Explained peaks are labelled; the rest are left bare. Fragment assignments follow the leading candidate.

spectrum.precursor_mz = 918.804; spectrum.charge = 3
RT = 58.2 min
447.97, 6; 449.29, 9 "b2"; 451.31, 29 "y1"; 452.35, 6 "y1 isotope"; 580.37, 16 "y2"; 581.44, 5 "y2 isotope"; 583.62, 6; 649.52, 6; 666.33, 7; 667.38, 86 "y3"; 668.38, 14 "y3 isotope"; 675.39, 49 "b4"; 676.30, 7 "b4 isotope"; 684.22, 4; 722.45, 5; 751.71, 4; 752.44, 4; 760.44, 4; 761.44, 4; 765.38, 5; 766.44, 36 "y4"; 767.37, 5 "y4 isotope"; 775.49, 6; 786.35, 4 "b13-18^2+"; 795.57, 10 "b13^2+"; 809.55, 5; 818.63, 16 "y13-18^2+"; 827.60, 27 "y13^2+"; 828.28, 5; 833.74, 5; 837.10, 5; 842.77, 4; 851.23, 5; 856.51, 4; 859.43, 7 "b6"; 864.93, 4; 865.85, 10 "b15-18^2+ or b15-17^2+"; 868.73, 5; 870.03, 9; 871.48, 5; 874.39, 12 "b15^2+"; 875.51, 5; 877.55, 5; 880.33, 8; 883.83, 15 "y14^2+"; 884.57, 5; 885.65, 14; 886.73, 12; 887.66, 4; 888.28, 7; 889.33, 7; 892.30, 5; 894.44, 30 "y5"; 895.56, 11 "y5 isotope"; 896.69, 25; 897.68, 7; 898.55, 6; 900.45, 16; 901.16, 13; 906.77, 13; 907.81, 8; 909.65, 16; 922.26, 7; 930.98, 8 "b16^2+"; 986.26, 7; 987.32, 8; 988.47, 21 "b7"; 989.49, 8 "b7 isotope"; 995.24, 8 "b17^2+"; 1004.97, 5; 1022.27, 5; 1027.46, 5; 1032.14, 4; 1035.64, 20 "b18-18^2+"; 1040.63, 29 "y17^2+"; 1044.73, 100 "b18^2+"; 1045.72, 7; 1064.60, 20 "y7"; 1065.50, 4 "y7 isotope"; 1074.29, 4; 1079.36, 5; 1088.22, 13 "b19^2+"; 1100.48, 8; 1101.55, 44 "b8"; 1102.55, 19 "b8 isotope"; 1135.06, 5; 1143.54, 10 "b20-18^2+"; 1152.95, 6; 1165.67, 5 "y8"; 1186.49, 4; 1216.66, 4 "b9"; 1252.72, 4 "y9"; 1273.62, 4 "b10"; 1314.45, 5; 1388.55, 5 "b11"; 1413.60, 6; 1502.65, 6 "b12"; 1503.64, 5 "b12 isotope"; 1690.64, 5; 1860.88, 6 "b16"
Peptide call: (+304.21)-GSPEPSEIN(+0.98)GDNSTGLQVSEK(+304.21) (strong, 95%)
Elemental formula: C103[13C]14H190N26[15N]4O45
Bonds covered: 17 of 20
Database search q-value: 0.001
From protein: Protein prune homolog 2 (PRUNE2, Q8WUY3)
Residues: 2188-2208
Organism: Homo sapiens
Precursor neutral mass: 2753.390 Da

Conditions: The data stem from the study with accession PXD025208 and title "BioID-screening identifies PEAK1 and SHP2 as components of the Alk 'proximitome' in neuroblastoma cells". Source species: Homo sapiens. Streptavidin pull-down of biotinylated proteins, on-bead LysC/trypsin digestion, TMTpro 16-plex labelling, high-pH reversed-phase fractionation into 5 fractions; nanoLC C18 on Orbitrap Fusion Lumos, SPS-MS3 reporter quantitation. Recorded for this sample: strain: neuroblastoma cell line expressing inducible ALK-BirA*; material: cells; extract: streptavidin pull-down of biotinylated proteins. Protein cleavage by trypsin. Instrument = Orbitrap Fusion Lumos; fragmentation = CID. Expect fragment mass errors of up to 0.5 m/z.